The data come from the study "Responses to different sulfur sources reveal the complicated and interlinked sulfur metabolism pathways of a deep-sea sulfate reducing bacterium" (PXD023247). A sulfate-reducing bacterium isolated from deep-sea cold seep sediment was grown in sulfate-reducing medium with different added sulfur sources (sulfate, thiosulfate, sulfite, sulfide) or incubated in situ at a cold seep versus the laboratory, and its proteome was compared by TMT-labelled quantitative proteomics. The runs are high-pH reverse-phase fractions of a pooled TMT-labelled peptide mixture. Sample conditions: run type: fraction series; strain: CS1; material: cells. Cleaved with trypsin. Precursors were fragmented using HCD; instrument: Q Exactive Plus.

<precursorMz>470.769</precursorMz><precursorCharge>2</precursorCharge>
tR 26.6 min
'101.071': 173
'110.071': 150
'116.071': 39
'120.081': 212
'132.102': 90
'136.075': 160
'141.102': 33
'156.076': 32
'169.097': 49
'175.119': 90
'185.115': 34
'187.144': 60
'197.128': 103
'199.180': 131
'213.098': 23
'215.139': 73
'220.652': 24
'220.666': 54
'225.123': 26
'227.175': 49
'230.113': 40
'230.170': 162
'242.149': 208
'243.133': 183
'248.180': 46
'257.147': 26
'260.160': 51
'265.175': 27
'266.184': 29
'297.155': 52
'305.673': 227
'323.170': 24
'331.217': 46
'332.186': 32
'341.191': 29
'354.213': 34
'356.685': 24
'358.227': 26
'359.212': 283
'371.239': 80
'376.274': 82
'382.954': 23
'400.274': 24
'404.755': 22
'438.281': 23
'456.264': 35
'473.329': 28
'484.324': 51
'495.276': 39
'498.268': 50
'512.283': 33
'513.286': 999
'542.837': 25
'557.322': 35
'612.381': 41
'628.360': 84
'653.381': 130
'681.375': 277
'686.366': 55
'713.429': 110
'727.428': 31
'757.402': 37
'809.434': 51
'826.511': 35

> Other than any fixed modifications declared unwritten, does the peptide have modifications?
Yes, list a TMT 6/10/11-plex tag on the N-terminus.

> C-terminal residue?
Leucine or isoleucine [L/I].

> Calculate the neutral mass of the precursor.
939.523 Da = 2 × (m/z − 1.00728).

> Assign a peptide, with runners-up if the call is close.
[TMT6plex]-EPGPAQL (90%)

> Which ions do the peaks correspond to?
101.071  Imm-Q
132.102  y1
230.170  tag ion
242.149  y2-H2O
243.133  y2-NH3
260.160  y2
297.155  int(PAQ)
323.170  int(PGPA)
331.217  a1
359.212  b1
456.264  b2
495.276  b3-H2O
513.286  b3
653.381  a5
681.375  b5
809.434  b6

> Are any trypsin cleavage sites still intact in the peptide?
Zero missed sites.